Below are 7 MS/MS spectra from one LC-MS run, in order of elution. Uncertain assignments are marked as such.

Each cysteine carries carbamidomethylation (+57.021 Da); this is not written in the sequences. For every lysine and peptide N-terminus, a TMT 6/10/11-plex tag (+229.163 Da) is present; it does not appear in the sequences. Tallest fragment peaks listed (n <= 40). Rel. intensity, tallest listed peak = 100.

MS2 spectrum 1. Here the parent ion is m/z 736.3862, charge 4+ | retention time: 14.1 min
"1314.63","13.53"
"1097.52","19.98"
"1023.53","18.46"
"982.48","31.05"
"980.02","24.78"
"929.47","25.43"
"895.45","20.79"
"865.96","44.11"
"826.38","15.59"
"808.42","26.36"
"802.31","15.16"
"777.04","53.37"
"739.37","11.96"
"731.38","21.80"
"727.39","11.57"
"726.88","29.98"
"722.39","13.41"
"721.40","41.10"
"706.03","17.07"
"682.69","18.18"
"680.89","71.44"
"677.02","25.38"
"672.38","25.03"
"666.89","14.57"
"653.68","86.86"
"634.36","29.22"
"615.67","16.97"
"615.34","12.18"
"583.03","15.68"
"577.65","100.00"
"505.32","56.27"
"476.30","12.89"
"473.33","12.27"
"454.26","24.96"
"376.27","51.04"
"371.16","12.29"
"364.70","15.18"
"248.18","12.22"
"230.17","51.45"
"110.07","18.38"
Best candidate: RSEVCAAKPGTDLN[+0.9840]SSSSEEK via the M+2 peak (confidence 90%)
Annotated peaks: y1 = 376.27, y2 = 505.32, y3 = 634.36, y4 = 721.40, y5 = 808.42, y6 = 895.45, y7 = 982.48, y8 = 1097.52, b8 2+ = 680.89, b8 3+ = 454.26, b12 2+ = 865.96, b12 3+ = 577.65, b13 3+ = 615.34, b14 2+ = 980.02, b14 3+ = 653.68, b15 2+ = 1023.53, b15 3+ = 682.69, b8-NH3 2+ = 672.38, p-H2O 4+ = 731.38, int(PGTD) = 371.16, tag ion = 230.17, b13 3+ isotope = 615.67

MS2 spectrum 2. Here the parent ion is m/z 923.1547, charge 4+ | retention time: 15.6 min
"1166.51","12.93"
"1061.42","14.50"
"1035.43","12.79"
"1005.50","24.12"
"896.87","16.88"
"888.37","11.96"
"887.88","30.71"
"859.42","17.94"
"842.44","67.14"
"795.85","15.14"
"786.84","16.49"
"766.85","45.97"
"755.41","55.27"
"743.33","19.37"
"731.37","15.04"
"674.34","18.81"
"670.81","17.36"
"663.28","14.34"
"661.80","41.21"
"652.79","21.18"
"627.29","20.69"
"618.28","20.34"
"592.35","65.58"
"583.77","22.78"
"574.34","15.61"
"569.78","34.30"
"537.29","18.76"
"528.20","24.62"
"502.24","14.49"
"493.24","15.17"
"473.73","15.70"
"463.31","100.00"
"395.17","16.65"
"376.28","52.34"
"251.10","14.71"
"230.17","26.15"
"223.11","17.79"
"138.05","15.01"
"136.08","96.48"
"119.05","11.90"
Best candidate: GYSHGQSGYSSYSN[+0.9840]SYNSPGGGGSDYSYESK via the M+1 peak (confidence 75%) / GYSHGQSGYSSYSNSYN[+0.9840]SPGGGGSDYSYESK via the M+1 peak (confidence 15%)
Annotated peaks (best match): y1 = 376.28, y2 = 463.31, y3 = 592.35, y4 = 755.41, y5 = 842.44, y6 = 1005.50, y13 2+ = 766.85, b3 = 537.29, b4 = 674.34, b5 = 731.37, b6 = 859.42, b7 2+ = 473.73, b8 2+ = 502.24, b9 2+ = 583.77, b10 2+ = 627.29, b11 2+ = 670.81, b13 2+ = 795.85, b15 2+ = 896.87, b17 2+ = 1035.43, y3-H2O = 574.34, y10-NH3 2+ = 652.79, b8-H2O 2+ = 493.24, b10-H2O 2+ = 618.28, b11-H2O 2+ = 661.80, b12-H2O 2+ = 743.33, b13-H2O 2+ = 786.84, b15-H2O 2+ = 887.88, b15-NH3 2+ = 888.37, int(YS-CO) = 223.11, int(YS) = 251.10, imm Y = 136.08, tag ion = 230.17

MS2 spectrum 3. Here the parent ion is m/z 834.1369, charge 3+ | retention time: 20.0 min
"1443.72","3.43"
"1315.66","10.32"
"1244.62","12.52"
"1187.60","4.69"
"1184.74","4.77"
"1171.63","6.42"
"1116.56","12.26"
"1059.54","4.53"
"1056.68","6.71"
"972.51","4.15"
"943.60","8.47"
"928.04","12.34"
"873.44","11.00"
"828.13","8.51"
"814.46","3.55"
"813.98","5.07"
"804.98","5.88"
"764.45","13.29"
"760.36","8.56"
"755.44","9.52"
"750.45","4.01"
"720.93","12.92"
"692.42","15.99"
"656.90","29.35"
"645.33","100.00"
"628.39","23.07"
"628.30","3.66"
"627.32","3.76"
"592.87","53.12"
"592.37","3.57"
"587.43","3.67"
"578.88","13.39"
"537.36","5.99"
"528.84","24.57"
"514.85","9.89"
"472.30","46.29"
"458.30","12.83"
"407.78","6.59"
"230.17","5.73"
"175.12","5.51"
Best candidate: KVQEIQAGAGSVIDPTSGQR via the M+1 peak (confidence 99%)
Annotated peaks: y1 = 175.12, y6 = 645.33, y7 = 760.36, y8 = 873.44, y9 = 972.51, y10 = 1059.54, y11 = 1116.56, y12 = 1187.60, y13 = 1244.62, y14 = 1315.66, y15 = 1443.72, b1 = 587.43, b3 2+ = 407.78, b4 = 943.60, b4 2+ = 472.30, b5 = 1056.68, b5 2+ = 528.84, b6 = 1184.74, b6 2+ = 592.87, b7 2+ = 628.39, b8 2+ = 656.90, b9 2+ = 692.42, b10 2+ = 720.93, b11 2+ = 764.45, b12 2+ = 813.98, b14 2+ = 928.04, y6-H2O = 627.32, y6-NH3 = 628.30, b11-H2O 2+ = 755.44, b12-H2O 2+ = 804.98, p-NH3 3+ = 828.13, tag ion = 230.17

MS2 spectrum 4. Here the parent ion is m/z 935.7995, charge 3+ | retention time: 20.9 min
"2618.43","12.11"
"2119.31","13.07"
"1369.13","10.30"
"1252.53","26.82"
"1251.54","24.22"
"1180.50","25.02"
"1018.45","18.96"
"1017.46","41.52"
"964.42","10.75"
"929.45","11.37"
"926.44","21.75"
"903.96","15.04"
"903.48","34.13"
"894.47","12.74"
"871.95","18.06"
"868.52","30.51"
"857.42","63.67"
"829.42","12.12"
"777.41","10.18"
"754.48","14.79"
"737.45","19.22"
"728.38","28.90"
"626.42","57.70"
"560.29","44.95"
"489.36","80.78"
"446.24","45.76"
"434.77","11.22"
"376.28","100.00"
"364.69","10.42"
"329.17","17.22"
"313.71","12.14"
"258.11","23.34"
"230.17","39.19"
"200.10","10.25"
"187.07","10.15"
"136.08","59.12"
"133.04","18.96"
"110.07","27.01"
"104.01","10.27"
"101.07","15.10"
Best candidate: TDNPAECYAN[+0.9840]AQEQLNQHIK via the M+2 peak (confidence 35%) / TDNPAECYANAQ[+0.9840]EQLNQHIK via the M+2 peak (confidence 20%) / TDNPAECYANAQEQ[+0.9840]LNQHIK via the M+2 peak (confidence 20%) / TDNPAECYANAQEQLNQHIK via the M+3 peak (confidence 10%)
Annotated peaks (best match): y1 = 376.28, y2 = 489.36, y3 = 626.42, y3 2+ = 313.71, y4 = 754.48, y5 = 868.52, y5 2+ = 434.77, b2 = 446.24, b3 = 560.29, b5 = 728.38, b6 = 857.42, b7 = 1017.46, b8 = 1180.50, b9 = 1251.54, y4-NH3 = 737.45, a6 = 829.42, p-NH3 3+ = 929.45, int(AN[+0.9840]) = 187.07, int(AQ) = 200.10, int(QE) = 258.11, imm Q = 101.07, imm H = 110.07, imm C(cam) = 133.04, imm Y = 136.08, tag ion = 230.17

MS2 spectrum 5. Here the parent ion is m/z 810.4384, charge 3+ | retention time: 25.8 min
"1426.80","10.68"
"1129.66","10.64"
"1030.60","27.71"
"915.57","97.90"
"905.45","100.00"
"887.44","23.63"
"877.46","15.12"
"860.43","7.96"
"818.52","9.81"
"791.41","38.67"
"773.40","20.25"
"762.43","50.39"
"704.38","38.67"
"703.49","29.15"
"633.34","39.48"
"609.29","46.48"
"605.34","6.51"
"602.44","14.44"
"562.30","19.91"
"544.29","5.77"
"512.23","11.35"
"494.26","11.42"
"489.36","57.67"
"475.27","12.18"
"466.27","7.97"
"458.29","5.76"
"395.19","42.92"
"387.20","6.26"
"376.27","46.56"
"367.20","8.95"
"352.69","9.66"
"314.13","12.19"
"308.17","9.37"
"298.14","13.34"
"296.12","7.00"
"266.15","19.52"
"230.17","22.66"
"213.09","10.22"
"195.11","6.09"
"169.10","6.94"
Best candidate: SSASAASNPPAEVDPDTILK via the M+1 peak (confidence 99%)
Annotated peaks: y1 = 376.27, y2 = 489.36, y3 = 602.44, y4 = 703.49, y5 = 818.52, y6 = 915.57, y6 2+ = 458.29, y7 = 1030.60, y8 = 1129.66, y11 = 1426.80, y12 2+ = 762.43, b3 = 475.27, b4 = 562.30, b5 = 633.34, b6 = 704.38, b7 = 791.41, b8 = 905.45, b4-H2O = 544.29, b7-H2O = 773.40, b8-H2O = 887.44, a5 = 605.34, a8 = 877.46, int(PA) = 169.10, int(PP) = 195.11, int(DP) = 213.09, int(PPA) = 266.15, int(PDT-H2O) = 296.12, int(PAE) = 298.14, int(PDT) = 314.13, int(PPAE) = 395.19, int(PPAEV) = 494.26, int(PAEVD) = 512.23, int(PPAEVD) = 609.29, tag ion = 230.17

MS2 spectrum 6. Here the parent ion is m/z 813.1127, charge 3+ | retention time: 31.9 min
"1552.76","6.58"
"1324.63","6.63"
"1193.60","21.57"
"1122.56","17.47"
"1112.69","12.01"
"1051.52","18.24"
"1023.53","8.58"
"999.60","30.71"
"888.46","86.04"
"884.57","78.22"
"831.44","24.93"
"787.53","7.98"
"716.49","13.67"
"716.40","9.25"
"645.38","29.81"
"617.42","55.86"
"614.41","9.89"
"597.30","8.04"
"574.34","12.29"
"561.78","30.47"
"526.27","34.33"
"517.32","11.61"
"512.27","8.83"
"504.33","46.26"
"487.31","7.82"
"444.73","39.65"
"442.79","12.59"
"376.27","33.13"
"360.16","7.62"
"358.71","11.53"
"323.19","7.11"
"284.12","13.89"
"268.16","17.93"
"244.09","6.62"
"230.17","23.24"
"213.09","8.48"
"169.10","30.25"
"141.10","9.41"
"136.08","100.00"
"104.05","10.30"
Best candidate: SSIGAADGYAAMLDPAVLQK via the M+1 peak (confidence 99%)
Annotated peaks: y1 = 376.27, y2 = 504.33, y3 = 617.42, y4 = 716.49, y5 = 787.53, y6 = 884.57, y6 2+ = 442.79, y7 = 999.60, y8 = 1112.69, b3 = 517.32, b4 = 574.34, b5 = 645.38, b7 = 831.44, b8 = 888.46, b9 = 1051.52, b10 = 1122.56, b11 = 1193.60, b12 = 1324.63, b14 = 1552.76, y2-NH3 = 487.31, a9 = 1023.53, int(PA-CO) = 141.10, int(PA) = 169.10, int(DP) = 213.09, int(ADG) = 244.09, int(PAV) = 268.16, int(DPA) = 284.12, int(MLD) = 360.16, imm M = 104.05, imm Y = 136.08, tag ion = 230.17

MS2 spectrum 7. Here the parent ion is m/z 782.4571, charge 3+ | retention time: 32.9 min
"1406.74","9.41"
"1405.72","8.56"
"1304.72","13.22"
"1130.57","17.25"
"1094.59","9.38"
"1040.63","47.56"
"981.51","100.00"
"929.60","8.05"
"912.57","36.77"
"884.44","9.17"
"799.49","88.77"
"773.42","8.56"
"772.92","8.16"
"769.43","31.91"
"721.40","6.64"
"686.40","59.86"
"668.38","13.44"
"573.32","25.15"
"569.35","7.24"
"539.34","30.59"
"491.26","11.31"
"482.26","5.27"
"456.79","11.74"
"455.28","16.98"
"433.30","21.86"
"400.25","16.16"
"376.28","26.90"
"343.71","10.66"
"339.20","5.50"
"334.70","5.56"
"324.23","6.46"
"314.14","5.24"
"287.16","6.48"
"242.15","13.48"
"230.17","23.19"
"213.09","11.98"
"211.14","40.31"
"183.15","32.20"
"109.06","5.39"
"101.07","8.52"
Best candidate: QNTLLLQPLLPDTEYK via the M+1 peak (confidence 99%)
Annotated peaks: y1 = 376.28, y2 = 539.34, y3 = 668.38, y4 = 769.43, y6 = 981.51, y6 2+ = 491.26, y7 = 1094.59, y9 = 1304.72, b3 = 573.32, b4 = 686.40, b5 = 799.49, b6 = 912.57, b7 = 1040.63, y6-H2O 2+ = 482.26, int(PL-CO) = 183.15, int(PL) = 211.14, int(PD) = 213.09, int(LQ) = 242.15, int(PDT) = 314.14, int(PLL) = 324.23, int(LQP) = 339.20, imm Q = 101.07, tag ion = 230.17

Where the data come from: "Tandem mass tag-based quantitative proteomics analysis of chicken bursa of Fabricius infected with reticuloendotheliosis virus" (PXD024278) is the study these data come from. Species: Gallus gallus. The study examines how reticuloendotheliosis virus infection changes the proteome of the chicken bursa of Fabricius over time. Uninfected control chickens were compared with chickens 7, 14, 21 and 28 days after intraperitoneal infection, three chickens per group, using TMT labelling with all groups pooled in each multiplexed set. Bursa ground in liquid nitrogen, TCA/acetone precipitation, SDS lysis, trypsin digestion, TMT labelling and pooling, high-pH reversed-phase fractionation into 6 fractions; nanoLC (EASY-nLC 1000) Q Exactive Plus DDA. Experimental condition: strain: specific-pathogen-free chicken; material: bursa of Fabricius; fraction: 5. Enzyme: trypsin. Measured on Q Exactive Plus (HCD).